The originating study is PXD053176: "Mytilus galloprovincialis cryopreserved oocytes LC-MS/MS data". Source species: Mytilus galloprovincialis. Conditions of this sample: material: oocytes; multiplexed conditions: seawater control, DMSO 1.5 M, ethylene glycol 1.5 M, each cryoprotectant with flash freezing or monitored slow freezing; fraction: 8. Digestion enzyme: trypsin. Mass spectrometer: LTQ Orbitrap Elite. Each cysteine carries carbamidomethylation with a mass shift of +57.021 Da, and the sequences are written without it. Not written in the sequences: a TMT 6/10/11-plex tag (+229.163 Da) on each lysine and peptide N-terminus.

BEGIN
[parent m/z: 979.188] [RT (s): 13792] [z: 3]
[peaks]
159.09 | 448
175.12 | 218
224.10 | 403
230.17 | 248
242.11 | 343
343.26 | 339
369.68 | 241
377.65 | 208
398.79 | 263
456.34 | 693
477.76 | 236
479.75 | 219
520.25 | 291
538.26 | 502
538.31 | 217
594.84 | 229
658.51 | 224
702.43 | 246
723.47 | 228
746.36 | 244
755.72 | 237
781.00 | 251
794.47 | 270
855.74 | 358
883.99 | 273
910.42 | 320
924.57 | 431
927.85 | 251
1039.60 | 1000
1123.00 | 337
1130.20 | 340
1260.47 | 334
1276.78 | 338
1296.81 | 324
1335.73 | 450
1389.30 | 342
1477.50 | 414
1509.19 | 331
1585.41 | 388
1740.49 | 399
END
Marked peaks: 159.09 -> Imm-W, 175.12 -> y1+, 224.10 -> int. PGS-H2O, 230.17 -> whole tag, 242.11 -> int. PGS, 343.26 -> b1+, 456.34 -> b2+, 520.25 -> y4-H2O+, 538.26 -> y4+, 910.42 -> y8+, 924.57 -> b7+, 1039.60 -> b8+
Putative IDs:
  LLPGSQVDPGSVLWFSIGSIDSFER 0.90
Mods: only the fixed ones; Calculated mass: 2934.5330 Da; Intensity explained: 39%; Bonds covered: 7 of 24; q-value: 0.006; Precursor neutral mass: 2934.542 Da; Residues whose order the peaks leave open: P3-V7, P9-I17, G18-D21, S22-E24